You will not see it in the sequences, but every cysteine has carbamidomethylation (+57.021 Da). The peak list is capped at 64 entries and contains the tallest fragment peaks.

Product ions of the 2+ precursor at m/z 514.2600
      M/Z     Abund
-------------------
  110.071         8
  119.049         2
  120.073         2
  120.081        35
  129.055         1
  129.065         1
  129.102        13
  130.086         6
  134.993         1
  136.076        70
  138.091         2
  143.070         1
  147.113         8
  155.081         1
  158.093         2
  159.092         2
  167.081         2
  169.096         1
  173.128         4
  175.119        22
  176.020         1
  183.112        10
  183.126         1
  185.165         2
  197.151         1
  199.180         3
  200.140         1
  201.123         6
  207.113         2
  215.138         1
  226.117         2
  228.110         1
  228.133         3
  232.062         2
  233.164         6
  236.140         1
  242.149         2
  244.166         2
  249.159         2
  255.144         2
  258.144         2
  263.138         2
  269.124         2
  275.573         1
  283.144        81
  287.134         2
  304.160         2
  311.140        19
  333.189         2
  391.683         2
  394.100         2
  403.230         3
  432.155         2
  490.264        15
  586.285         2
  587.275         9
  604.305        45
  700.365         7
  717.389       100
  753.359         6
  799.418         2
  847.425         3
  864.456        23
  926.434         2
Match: YFLNSVER - 0.90
Modified residues: none
Chemical formula: C47H70N12O14
Calculated monoisotopic mass: 1026.5134 Da
Bonds covered: 7 of 7
Source protein: Zinc finger protein 669 (ZNF669, Q96BR6)
Protein's organism: Homo sapiens
Residues whose order the peaks leave open: none
Annotation: imm(F) (120.081), imm(Y) (136.076), y(1)-17 (158.093), y(1) (175.119), int LN-28 (200.140), int LN (228.133), a(2) (283.144), y(2)-17 (287.134), y(2) (304.160), b(2) (311.140), y(3) (403.230), y(4) (490.264), y(5)-17 (587.275), y(5) (604.305), y(6)-17 (700.365), y(6) (717.389), y(7)-17 (847.425), y(7) (864.456)

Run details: The sample comes from Homo sapiens. Fragmentation by HCD.